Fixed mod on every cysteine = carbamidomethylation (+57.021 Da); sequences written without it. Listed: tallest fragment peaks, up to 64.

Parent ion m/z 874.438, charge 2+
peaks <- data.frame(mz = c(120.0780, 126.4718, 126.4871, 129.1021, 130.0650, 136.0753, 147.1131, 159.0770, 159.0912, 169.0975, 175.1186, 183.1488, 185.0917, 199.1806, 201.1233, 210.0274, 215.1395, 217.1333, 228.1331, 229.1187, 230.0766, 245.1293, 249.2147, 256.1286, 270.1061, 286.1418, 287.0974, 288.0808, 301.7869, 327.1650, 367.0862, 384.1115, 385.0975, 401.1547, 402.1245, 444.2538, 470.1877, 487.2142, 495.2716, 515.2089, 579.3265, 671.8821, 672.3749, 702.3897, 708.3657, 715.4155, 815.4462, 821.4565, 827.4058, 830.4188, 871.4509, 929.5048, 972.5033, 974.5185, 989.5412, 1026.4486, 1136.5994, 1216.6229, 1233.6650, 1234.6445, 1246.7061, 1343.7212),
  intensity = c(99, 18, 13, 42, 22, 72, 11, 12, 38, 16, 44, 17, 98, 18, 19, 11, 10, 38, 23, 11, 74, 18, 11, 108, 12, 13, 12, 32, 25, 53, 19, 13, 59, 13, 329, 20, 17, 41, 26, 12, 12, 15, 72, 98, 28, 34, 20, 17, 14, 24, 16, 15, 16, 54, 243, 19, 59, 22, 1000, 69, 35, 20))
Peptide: NDGDIPFPAIEQYLR
ID confidence: high, 99%
Chemical formula: C79H118N20O25 | Calculated mass: 1746.8577 Da | Share of listed intensity explained: 68% | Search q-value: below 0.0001 | From protein: Synaptobrevin homolog YKT6 (SMACR_01930, A0A8S8ZGL1) | Location: 114-128 | Neutral mass: 1746.861 Da | Residues whose order the peaks leave open: N1-D2, P8-A9, Q12-L14
Assignments: 120.0780 (immonium F) | 136.0753 (immonium Y) | 169.0975 (int PA) | 175.1186 (y1) | 201.1233 (int DI-CO) | 217.1333 (int PF-CO) | 229.1187 (int DI) | 230.0766 (b2) | 245.1293 (int PF) | 286.1418 (int GDI) | 287.0974 (b3) | 288.0808 (int DGD) | 384.1115 (b4-H2O) | 385.0975 (b4-NH3) | 402.1245 (b4) | 487.2142 (a5) | 495.2716 (y8 2+) | 515.2089 (b5) | 579.3265 (y4) | 708.3657 (y5) | 821.4565 (y6) | 972.5033 (y8-NH3) | 989.5412 (y8) | 1136.5994 (y9) | 1216.6229 (y10-NH3) | 1233.6650 (y10)

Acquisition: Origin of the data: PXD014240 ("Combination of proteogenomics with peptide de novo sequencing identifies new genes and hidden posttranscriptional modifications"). Sample from Sordaria macrospora. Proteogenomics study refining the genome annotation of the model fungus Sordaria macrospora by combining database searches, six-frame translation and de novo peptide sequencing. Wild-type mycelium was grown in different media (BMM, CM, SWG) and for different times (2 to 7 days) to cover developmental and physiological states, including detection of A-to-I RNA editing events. Conditions of this sample: strain: R19027 (wild type); genotype: wild type; genome: PRJNA391581; material: mycelium; time: 7 days; medium: BMM liquid medium; method: trypsin digestion, pH 8. The digesting enzyme was trypsin.